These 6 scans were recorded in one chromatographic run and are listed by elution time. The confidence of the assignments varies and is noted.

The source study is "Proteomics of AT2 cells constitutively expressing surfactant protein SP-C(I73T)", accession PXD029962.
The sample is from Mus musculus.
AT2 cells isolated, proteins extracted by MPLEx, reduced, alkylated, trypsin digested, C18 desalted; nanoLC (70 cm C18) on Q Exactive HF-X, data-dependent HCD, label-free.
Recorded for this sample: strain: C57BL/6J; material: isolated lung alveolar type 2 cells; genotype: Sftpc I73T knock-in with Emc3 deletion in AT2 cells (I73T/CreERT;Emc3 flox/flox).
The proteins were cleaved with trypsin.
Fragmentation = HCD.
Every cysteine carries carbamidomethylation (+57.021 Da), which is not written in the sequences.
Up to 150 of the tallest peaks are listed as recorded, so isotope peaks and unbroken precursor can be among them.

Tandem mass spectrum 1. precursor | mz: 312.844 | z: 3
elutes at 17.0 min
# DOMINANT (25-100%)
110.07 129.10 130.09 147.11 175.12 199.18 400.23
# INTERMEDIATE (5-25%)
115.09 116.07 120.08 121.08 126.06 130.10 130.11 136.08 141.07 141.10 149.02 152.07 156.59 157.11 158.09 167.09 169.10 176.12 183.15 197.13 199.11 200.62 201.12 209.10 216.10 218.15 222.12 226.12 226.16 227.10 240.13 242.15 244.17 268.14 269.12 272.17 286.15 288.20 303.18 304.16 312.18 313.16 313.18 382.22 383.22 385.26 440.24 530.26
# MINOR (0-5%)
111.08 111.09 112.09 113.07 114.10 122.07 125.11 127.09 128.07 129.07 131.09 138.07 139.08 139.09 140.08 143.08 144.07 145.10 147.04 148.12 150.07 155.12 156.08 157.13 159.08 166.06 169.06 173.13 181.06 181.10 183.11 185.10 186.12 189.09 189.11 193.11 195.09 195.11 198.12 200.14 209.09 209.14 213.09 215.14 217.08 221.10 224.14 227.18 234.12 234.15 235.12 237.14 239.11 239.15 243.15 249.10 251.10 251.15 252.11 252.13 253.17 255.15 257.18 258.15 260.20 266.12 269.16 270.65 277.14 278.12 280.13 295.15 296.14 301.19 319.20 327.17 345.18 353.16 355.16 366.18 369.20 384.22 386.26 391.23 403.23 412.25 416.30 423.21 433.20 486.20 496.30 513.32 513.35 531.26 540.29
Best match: RKDHQPR (uncertain)
Labelled peaks: 400.23 b3, 175.12 y1, 110.07 imm. H, 200.62 b3^2+, 158.09 y1-17, 272.17 y2, 382.22 b3-18, 176.12 y1 isotope, 157.11 y1-18, 112.09 imm. R-17, 111.08 imm. H isotope, 255.15 y2-17

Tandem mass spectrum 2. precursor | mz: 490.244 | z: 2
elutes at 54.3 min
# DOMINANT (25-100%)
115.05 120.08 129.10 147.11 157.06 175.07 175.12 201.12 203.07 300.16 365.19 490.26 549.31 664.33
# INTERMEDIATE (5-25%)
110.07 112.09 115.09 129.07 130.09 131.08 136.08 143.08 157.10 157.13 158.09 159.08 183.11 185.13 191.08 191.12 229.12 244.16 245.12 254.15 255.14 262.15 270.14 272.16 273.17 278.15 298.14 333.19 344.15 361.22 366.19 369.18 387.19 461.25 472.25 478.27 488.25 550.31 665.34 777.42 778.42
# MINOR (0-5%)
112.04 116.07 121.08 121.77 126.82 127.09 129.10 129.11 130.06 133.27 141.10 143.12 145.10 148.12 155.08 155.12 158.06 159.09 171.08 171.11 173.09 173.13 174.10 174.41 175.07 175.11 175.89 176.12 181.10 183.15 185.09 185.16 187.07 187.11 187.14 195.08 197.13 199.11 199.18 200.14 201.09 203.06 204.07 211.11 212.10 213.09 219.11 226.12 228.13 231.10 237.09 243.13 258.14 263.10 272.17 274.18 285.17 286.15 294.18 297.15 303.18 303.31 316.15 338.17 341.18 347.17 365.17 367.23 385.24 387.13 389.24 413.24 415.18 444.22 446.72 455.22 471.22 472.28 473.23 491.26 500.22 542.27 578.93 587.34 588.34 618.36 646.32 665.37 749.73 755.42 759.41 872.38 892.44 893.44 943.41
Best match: SDLDAISMK (secure)
Modifications: none | Formula: C40H70N10O16S | Theoretical neutral mass: 978.4692 Da | Backbone bonds with an ion: 8 of 8 | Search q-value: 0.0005 | Residues the ladder does not order: none
Labelled peaks: 365.19 y3, 129.10 y1-18, 147.11 y1, 664.33 y6, 203.07 b2, 175.07 a2, 300.16 internal LDA, 549.31 y5, 278.15 y2, 777.42 y7, 130.09 y1-17, 272.16 internal AIS, 478.27 y4, 665.34 y6 isotope, 387.19 internal DAIS, 366.19 y3 isotope, 254.15 internal AIS-18, 461.25 y4-17, 550.31 y5 isotope, 778.42 y7 isotope, 344.15 internal DLD, 298.14 b3-18, 415.18 internal DLDA, 316.15 b3, 347.17 y3-18, 759.41 y7-18, 646.32 y6-18, 892.44 y8, 204.07 b2 isotope, 893.44 y8 isotope, 446.72 y8^2+, 413.24 internal LDAI, 148.12 y1 isotope

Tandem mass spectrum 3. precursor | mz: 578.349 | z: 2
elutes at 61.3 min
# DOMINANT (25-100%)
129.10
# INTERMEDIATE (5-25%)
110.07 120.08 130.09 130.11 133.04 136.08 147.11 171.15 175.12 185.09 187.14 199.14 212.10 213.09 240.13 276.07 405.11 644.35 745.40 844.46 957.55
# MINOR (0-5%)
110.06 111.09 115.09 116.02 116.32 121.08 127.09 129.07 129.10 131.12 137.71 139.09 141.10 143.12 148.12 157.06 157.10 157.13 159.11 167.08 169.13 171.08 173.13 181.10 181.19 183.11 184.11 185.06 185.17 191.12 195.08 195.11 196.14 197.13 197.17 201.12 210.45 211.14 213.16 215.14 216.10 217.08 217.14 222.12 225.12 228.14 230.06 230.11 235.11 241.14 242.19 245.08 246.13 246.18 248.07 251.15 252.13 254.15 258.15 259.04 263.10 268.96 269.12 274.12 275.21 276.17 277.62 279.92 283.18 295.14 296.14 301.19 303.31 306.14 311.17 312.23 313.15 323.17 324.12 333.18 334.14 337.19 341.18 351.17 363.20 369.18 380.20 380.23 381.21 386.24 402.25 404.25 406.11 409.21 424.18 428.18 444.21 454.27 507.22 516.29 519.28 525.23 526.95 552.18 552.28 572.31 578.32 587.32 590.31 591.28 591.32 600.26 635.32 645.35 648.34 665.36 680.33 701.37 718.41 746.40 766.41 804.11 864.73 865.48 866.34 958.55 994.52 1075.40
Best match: VVLVTGAGGGLGR (secure)
Modifications: none | Formula: C50H90N16O15 | Theoretical neutral mass: 1154.6772 Da | Backbone bonds with an ion: 8 of 12 | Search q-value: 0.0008 | Residues the ladder does not order: G10-G12
Labelled peaks: 745.40 y9, 199.14 b2, 171.15 a2, 844.46 y10, 957.55 y11, 644.35 y8, 175.12 y1, 312.23 b3, 746.40 y9 isotope, 516.29 y6, 645.35 y8 isotope, 587.32 y7, 958.55 y11 isotope, 402.25 y4

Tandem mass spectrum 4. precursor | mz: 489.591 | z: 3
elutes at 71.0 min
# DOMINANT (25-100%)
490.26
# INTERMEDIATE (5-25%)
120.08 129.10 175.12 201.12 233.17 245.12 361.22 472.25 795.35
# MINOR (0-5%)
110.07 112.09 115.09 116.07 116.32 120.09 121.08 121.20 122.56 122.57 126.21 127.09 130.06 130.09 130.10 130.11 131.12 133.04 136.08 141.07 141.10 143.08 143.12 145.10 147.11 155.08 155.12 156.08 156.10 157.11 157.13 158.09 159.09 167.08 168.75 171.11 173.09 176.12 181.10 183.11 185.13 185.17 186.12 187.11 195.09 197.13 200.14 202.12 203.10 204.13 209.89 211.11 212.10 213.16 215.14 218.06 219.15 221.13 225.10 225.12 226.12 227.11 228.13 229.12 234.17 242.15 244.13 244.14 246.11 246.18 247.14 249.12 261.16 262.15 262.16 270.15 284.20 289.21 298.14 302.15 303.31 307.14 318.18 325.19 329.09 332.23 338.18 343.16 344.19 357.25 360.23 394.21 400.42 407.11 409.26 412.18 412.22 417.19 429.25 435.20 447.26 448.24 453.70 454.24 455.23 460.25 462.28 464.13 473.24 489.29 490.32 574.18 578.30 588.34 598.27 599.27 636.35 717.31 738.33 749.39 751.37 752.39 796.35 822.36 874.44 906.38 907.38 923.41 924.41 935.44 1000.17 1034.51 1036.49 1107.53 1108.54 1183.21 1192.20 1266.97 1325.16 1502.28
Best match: LFVALQGCMDKGK (secure)
Modifications: only the fixed ones | Formula: C64H107N17O18S2 | Theoretical neutral mass: 1465.7421 Da | Backbone bonds with an ion: 11 of 12 | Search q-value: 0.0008 | Residues the ladder does not order: L1-F2
Labelled peaks: 120.08 imm. F, 233.17 a2, 129.10 y1-18, 795.35 y7, 261.16 b2, 332.23 y3, 186.12 y2-18, 204.13 y2, 130.09 y1-17, 147.11 y1, 906.38 y8-17, 121.08 imm. F isotope, 796.35 y7 isotope, 923.41 y8, 318.18 internal FVA, 447.26 y4, 234.17 a2 isotope, 907.38 y8-17 isotope, 187.11 y2-17, 578.30 y5, 360.23 b3, 1036.49 y9, 1107.53 y10, 1108.54 y10 isotope, 453.70 y8-17^2+, 133.04 imm. C(cam), 924.41 y8 isotope, 407.11 internal CMD, 464.13 internal GCMD, 429.25 y4-18, 738.33 y6, 262.16 b2 isotope, 284.20 internal VAL

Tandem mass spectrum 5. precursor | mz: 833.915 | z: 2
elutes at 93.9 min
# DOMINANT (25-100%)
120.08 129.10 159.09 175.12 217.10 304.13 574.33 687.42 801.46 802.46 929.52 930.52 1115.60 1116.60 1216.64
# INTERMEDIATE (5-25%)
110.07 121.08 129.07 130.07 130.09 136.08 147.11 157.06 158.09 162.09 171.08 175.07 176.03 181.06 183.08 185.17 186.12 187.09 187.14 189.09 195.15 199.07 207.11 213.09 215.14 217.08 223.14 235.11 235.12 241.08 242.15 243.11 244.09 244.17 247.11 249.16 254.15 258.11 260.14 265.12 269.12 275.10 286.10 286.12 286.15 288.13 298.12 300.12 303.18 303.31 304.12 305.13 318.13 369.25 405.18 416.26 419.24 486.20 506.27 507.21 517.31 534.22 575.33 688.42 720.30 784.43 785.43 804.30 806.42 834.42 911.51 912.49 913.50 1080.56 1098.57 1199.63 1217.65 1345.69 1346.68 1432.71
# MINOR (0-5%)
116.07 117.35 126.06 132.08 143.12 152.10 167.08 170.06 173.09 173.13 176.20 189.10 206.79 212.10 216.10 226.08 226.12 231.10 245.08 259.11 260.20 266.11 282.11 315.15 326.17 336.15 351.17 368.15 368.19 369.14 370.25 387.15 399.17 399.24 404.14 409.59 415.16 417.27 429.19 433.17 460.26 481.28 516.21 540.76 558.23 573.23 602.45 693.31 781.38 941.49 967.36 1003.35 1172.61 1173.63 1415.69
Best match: FSSETWQNLGTLQR (secure)
Modifications: none | Formula: C73H111N21O24 | Theoretical neutral mass: 1665.8111 Da | Backbone bonds with an ion: 12 of 13 | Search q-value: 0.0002 | Residues the ladder does not order: F1-S2
Labelled peaks: 574.33 y5, 120.08 imm. F, 801.46 y7, 929.52 y8, 1115.60 y9, 175.12 y1, 1216.64 y10, 687.42 y6, 1116.60 y9 isotope, 159.09 imm. W, 217.10 b2-18, 802.46 y7 isotope, 930.52 y8 isotope, 304.13 b3-18, 416.26 y3, 912.49 y8-17, 1217.65 y10 isotope, 207.11 a2, 575.33 y5 isotope, 217.08 internal SE, 235.11 b2, 213.09 internal ET-18, 517.31 y4, 300.12 internal SET-18, 199.07 internal SE-18, 288.13 internal TW, 318.13 internal SET, 260.14 internal TW-28, 784.43 y7-17, 911.51 y8-18, 189.09 internal SE-28, 534.22 b5-18, 286.15 y2-17, 305.13 b3-18 isotope, 242.15 internal LQ, 157.06 internal SS-18, 913.50 y8-17 isotope, 1345.69 y11, 303.18 y2, 187.14 internal TL-28, 688.42 y6 isotope, 286.10 internal SSE-18, 1432.71 y12, 215.14 internal TL, 158.09 y1-17, 1098.57 y9-17, 304.12 internal SSE, 785.43 y7-17 isotope, 1199.63 y10-17, 720.30 b6-18, 175.07 internal SS, 243.11 internal QN, 121.08 imm. F isotope, 399.24 y3-17, 1415.69 y12-17, 429.19 internal WQN, 315.15 internal WQ, 417.27 y3 isotope, 231.10 internal ET, 433.17 b4-18

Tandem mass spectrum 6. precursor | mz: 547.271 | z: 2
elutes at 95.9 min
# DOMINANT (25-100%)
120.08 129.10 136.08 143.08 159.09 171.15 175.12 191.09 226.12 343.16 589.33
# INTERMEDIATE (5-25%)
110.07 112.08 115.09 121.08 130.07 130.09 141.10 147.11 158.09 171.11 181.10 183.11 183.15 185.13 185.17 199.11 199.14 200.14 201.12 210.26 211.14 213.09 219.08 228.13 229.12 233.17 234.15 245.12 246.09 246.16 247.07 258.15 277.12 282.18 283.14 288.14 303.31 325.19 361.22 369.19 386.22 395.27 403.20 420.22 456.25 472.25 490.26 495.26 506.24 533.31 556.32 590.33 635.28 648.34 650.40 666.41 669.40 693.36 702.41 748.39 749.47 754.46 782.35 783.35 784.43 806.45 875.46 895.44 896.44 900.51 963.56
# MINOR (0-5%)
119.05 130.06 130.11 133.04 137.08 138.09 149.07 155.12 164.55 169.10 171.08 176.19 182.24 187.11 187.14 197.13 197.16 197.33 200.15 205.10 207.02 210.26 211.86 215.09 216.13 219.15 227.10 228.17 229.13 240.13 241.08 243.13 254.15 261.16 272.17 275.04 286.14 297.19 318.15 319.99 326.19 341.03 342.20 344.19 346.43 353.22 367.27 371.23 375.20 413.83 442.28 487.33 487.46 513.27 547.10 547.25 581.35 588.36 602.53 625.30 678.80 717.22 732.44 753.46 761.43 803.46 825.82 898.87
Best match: SMNIDLWSK (probable)
Modifications: none | Formula: C48H76N12O15S | Theoretical neutral mass: 1092.5274 Da | Backbone bonds with an ion: 7 of 8 | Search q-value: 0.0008 | Residues the ladder does not order: S1-M2
Labelled peaks: 129.10 y1-18, 191.09 a2, 159.09 imm. W, 420.22 y3, 648.34 y5, 234.15 y2, 219.08 b2, 147.11 y1, 130.09 y1-17, 533.31 y4, 875.46 y7, 403.20 y3-17, 761.43 y6, 216.13 y2-18
Apparently also in the isolation window: YFDLGLPNR [z=2] - 175.12 y1, 386.22 y3, 556.32 y5, 669.40 y6, 784.43 y7